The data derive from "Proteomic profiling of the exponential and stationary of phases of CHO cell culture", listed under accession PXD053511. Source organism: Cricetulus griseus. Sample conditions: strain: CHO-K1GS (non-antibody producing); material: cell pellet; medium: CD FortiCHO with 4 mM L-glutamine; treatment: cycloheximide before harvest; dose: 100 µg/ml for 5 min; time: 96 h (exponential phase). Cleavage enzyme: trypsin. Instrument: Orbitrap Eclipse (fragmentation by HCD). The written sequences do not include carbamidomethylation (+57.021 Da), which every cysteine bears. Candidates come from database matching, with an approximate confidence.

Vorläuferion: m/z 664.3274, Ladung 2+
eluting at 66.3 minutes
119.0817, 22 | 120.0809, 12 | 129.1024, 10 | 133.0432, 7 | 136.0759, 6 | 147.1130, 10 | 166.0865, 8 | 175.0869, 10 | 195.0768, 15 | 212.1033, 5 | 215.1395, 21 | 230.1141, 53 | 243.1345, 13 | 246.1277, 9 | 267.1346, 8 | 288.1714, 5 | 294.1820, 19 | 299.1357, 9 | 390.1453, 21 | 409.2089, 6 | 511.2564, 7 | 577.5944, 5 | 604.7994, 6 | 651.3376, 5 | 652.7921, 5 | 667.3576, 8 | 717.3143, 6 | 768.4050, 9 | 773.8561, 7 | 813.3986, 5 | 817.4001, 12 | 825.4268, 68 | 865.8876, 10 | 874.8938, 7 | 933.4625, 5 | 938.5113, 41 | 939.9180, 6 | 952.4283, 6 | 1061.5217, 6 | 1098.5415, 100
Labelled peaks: y1 166.0865 | y2 267.1346 | y4 511.2564 | y5 667.3576 | y6 768.4050 | y7 825.4268 | y8 938.5113 | y9 1098.5415 | b2 230.1141 | b3 390.1453 | b7 817.4001 | b9 1061.5217 | y10-H2O 2+ 604.7994 | b2-H2O 212.1033 | Imm-F 120.0809 | Imm-C(cam) 133.0432
Best hit: TQCLGTRPFTF, 99%
Elemental formula: C59H90N16O17S; Backbone bonds with an ion: 8 of 10; Observed mass: 1326.640 Da; Stretches of unproven order: T1-Q2, P8-F9